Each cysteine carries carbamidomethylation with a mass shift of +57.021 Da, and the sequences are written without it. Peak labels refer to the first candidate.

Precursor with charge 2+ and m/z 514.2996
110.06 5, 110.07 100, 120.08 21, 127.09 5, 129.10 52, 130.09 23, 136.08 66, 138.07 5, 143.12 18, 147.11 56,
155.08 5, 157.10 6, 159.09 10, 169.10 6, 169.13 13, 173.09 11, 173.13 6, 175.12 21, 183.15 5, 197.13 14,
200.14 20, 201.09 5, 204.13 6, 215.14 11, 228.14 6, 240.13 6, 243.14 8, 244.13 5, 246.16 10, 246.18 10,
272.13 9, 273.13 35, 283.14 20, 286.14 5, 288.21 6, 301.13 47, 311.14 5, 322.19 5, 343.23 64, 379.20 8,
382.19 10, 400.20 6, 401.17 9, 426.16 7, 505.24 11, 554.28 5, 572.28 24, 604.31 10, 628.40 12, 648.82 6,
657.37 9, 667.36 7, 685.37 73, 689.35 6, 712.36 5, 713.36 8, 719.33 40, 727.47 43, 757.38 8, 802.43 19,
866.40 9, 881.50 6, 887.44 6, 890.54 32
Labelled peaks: 147.11 y1 +K, 246.18 y2 +V, 343.23 y3 +P, 628.40 y6 +TAL, 727.47 y7 +V, 890.54 y8 +Y, 301.13 b2 +HY, 400.20 b3 +V, 572.28 b5 +TA, 685.37 b6 +L, 129.10 y1-H2O, 130.09 y1-NH3, 382.19 b3-H2O, 554.28 b5-H2O, 667.36 b6-H2O, 273.13 a2, 155.08 internal TA-H2O, 169.13 internal PV-CO, 173.09 internal TA, 197.13 internal PV, 110.07 immonium H, 136.08 immonium Y
Call: HYVTALPVK
How sure: 99%
Modifications: none; Error: -1.5 ppm; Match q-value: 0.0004; Observed mass: 1026.585 Da

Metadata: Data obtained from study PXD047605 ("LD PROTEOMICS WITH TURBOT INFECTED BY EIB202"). Organism(s): Scophthalmus maximus. Sample conditions: material: liver lipid droplets; time: 48 hours post-injection; treatment: PBS injection (control). The peptides result from digestion with trypsin. Instrument = Q Exactive HF; fragmentation = HCD.